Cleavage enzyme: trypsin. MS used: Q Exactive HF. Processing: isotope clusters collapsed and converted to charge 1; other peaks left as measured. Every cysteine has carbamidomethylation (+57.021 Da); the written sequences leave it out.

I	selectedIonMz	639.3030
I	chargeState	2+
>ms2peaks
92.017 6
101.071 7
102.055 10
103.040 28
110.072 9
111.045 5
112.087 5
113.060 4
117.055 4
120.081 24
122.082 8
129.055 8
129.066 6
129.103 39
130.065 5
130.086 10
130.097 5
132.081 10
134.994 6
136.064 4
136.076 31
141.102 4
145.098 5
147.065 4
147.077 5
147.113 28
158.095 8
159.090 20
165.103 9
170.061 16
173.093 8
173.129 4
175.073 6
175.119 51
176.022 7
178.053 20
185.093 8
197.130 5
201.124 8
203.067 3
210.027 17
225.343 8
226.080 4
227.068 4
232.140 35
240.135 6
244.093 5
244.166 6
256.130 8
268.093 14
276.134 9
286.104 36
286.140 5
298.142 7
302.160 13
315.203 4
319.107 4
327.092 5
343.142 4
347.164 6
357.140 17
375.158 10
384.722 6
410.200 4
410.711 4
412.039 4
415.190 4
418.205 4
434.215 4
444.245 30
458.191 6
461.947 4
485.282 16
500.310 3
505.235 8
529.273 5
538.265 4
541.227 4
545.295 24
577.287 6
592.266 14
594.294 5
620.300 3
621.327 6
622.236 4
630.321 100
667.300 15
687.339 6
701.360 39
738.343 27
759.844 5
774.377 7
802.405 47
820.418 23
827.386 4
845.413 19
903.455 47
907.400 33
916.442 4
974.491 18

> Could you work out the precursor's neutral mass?
1276.591 Da, found by subtracting 1.00728 from the m/z and multiplying the difference by 2.

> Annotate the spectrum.
112.087,immonium R-NH3
158.095,y1-NH3
175.073,a2
175.119,y1
203.067,b2
232.140,y2
286.104,b3-H2O
347.164,y3
357.140,b4-H2O
458.191,b5-H2O
529.273,y11-H2O++
630.321,y6
701.360,y7
802.405,y8
903.455,y9
974.491,y10

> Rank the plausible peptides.
DSTATTAPVSDGR [99%]

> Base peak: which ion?
The ion at m/z 630.321 is y6, corresponding to the last 6 residues (PVSDGR), charge 1+.